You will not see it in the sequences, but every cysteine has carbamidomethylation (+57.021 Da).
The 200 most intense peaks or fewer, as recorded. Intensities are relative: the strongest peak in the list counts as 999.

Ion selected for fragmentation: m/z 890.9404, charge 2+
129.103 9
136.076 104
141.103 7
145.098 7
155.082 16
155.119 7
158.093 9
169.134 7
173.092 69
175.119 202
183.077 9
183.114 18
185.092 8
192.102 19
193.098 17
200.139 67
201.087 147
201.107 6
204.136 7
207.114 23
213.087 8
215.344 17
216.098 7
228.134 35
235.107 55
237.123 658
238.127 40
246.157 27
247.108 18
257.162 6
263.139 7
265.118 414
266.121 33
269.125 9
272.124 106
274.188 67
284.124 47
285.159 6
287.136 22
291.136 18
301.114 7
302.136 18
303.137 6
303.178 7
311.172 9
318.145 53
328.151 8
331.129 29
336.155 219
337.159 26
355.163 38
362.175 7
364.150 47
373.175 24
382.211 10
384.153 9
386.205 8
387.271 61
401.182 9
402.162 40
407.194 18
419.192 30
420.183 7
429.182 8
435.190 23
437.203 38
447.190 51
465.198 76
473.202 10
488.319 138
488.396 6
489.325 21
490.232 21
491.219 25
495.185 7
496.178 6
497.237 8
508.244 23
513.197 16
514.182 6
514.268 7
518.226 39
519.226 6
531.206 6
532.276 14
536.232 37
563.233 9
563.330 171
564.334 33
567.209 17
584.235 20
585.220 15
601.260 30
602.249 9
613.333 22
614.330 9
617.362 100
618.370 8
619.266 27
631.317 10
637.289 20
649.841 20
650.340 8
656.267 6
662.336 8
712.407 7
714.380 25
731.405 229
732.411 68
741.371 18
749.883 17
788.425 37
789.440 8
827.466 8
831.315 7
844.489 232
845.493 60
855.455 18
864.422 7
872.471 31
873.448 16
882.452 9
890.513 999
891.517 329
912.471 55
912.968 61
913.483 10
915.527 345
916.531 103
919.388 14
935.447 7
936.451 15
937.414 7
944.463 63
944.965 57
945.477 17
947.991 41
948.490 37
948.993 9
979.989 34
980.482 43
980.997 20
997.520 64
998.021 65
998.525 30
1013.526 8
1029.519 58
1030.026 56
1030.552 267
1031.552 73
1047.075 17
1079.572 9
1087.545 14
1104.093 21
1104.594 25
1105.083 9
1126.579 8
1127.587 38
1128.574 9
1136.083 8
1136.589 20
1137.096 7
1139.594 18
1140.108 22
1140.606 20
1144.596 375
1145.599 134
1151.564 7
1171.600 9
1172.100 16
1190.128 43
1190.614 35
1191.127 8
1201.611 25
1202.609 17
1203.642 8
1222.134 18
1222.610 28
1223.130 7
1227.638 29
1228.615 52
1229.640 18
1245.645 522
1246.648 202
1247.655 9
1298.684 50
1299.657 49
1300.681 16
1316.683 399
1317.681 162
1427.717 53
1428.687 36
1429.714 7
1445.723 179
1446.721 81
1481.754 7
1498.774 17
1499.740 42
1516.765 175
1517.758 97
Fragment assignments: a2 237.123, y11 1245.645, b2 265.118, y12 1316.683, y10 1144.596, y8 915.527, y9 1030.552, y7 844.489, y6 731.405, b3 336.155, y1 175.119, y11 isotope 1246.648, y13 1445.723, y14 1516.765, y12 isotope 1317.681, internal AE 201.087, y4 488.319, y10 isotope 1145.599, internal AEA 272.124, Y immonium 136.076, y8 isotope 916.531, y5 617.362, y14 isotope 1517.758, y13 isotope 1446.721, b4 465.198, y9 isotope 1031.552, internal AT 173.092, y6 isotope 732.411, y2 274.188, internal LN-CO 200.139, y3 387.271, y7 isotope 845.493, internal YA 235.107, b3-H2O 318.145, y13-H2O 1427.717, y11-NH3 1228.615, b4-H2O 447.190, y12-NH3 1299.657, internal EAT-H2O 284.124, internal YAE 364.150, y14-NH3 1499.740, internal ATND 402.162, a2 isotope 238.127, b5-H2O 518.226, a4 437.203, b5 536.232, y13-NH3 1428.687, internal LN 228.134, b2 isotope 266.121, y11-H2O 1227.638, b6-H2O 619.266, b3 isotope 337.159, y6-NH3 714.380, internal AEAT 373.175, a5 508.244, internal YA-CO 207.114, internal YAEA 435.190, internal ATN 287.136, y4 isotope 489.325, b6 637.289, y12-H2O++ 649.841, internal EAT 302.136, b2-H2O 247.108, y14-H2O++ 749.883, internal AT-H2O 155.082, b9-H2O 919.388, y1-NH3 158.093, y11 2nd isotope 1247.655, internal AE-H2O 183.077, internal ATN-H2O 269.125, y9-NH3 1013.526, y12-H2O++ isotope 650.340, y5 isotope 618.370, y7-NH3 827.466, y10-H2O 1126.579, internal AT-CO 145.098, internal TN 216.098, internal NDA 301.114, b5-H2O isotope 519.226, internal EAT isotope 303.137, y2-NH3 257.162
Sequence: TYAEATNDALNETLVR - secure, 99%
Elemental formula: C75H121N21O29
Intensity explained: 67%
Bonds covered: 14 of 15
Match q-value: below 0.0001
Protein: Protein-export membrane protein SecF (secF, Q0RNU2)
Protein positions: 230-245
Species: Frankia alni

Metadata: Biological source: Frankia alni ACN14a. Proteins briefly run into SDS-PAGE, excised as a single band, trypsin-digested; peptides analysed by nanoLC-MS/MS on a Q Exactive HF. Conditions of this sample: strain: ACN14a. Enzyme: trypsin.